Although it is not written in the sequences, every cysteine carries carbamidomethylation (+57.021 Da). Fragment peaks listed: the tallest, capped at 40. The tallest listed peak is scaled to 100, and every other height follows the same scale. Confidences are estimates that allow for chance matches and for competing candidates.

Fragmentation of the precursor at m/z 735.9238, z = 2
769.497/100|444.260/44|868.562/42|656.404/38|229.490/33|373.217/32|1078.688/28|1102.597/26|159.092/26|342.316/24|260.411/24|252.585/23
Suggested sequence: YGDGPIVLVLAPTR
ID confidence: 90%
Competing matches: none close
PTMs: none
Chemical formula: C68H111N17O19
Precursor mass error: +6.0 ppm
Intensity explained: 65%
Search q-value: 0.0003
Order not shown by the fragments: Y1-G4, P5-I6, V9-L10, P12-R14
Identified fragments:
y3	373.217
y4	444.260
y6	656.404
y7	769.497
y8	868.562
y10	1078.688

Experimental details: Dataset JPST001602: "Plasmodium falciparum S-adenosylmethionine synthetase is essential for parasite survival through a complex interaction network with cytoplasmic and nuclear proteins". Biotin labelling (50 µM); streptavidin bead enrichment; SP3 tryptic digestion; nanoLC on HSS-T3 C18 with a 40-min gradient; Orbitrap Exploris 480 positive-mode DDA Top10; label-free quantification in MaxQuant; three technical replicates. Conditions of this sample: organism: Plasmodium falciparum; strain: NF54; extract: streptavidin pull-down of biotinylated proteins; method: nanoLC-MS/MS Orbitrap Exploris 480 DDA positive mode. Digestion protease: trypsin. Peptide fragmentation: HCD.